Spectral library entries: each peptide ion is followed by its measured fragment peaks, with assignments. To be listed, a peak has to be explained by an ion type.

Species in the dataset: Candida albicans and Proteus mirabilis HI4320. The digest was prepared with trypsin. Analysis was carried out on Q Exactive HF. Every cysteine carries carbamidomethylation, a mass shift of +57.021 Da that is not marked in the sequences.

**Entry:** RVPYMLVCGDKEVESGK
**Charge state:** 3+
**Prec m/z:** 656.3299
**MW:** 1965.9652
       m/z intensidad asignación
   120.081        418   b2-NH3++
   129.102        786    y1-H2O+
   130.086        261    y1-NH3+
   133.043        195 imm. C(cam)
   136.075        382     imm. Y
   147.112        323        y1+
   204.134        235        y2+
   256.177        165        b2+
   291.165        340        y3+
   333.085        124 internal CGD
   402.197        108    y4-H2O+
   420.209        116        y4+
   488.296        108        a4+
   516.293        656        b4+
   519.279        190        y5+
   619.337        304        a5+
   647.333        999        b5+
   732.421        331        a6+
   760.413        866        b6+
   776.410        106        y7+
   831.494        300        a7+
   859.485        231        b7+
   948.458        165        y9+
  1108.493        211       y10+
Chance of being right: 0.99

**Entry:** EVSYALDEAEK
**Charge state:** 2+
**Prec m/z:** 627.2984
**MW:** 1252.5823
       m/z intensidad asignación
   129.103        198    y1-H2O+
   130.087        155    y1-NH3+
   136.076        718     imm. Y
   147.113        184        y1+
   157.135         50 internal AL-CO
   185.130         42 internal AL
   201.124        999        a2+
   211.108        129    b2-H2O+
   217.083         43 internal DE-CO
   223.108        388 internal SY-CO
   229.119        159        b2+
   245.077         97 internal DE
   251.102        163 internal SY
   258.146        105    y2-H2O+
   276.157         67        y2+
   298.140        128    b3-H2O+
   300.157         89 internal ALD
   316.115        113 internal DEA
   322.142         99 internal SYA
   347.191        202        y3+
   429.199         73 internal ALDE
   445.159         39 internal DEAE
   458.228         83    y4-H2O+
   476.236        163        y4+
   591.256        146        y5+
   704.345        204        y6+
   775.383        328        y7+
   938.453         76        y8+
  1025.476        148        y9+
Chance of being right: 0.99

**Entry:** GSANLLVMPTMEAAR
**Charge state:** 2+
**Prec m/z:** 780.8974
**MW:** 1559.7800
       m/z intensidad asignación
   158.093         81    y1-NH3+
   175.119        286        y1+
   186.087        208 internal AN
   198.088        148    b3-H2O+
   200.140        166 internal NL-CO
   227.175         55 internal LL
   228.134        117 internal NL
   273.119         94 internal SAN
   299.172        110 internal ANL
   312.135         81    b4-H2O+
   317.191        193        y3+
   330.143        145        b4+
   341.219         72 internal NLL
   415.231         61        a5+
   425.211         63    b5-H2O+
   426.196        180    b5-NH3+
   443.226        156        b5+
   459.192         70 internal PTME
   530.230         84 internal PTMEA
   539.280         57    b6-NH3+
   638.348         69    b7-NH3+
   758.357         76    y7-NH3+
   775.378        693        y7+
   906.417        818        y8+
  1005.482        999        y9+
  1118.570        498       y10+
  1231.649         87       y11+
Chance of being right: 0.99

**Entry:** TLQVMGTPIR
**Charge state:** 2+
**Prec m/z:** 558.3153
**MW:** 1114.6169
       m/z intensidad asignación
   158.092         60    y1-NH3+
   175.119        358        y1+
   183.149        146 internal PI-CO
   187.144        999        a2+
   197.127         49    b2-H2O+
   200.140        300 internal QV-CO
   211.144        100 internal PI
   215.139        242        b2+
   228.134        106 internal QV
   242.150        102 internal LQ
   290.118         54 internal MGT
   341.219         43 internal LQV
   343.199        210        b3+
   368.230        244    y3-NH3+
   385.255        179        y3+
   525.316         49    y5-H2O+
   543.325        335        y5+
   674.365        589        y6+
   883.474         49    y8-H2O+
   884.466        111    y8-NH3+
   901.493        228        y8+
Chance of being right: 0.99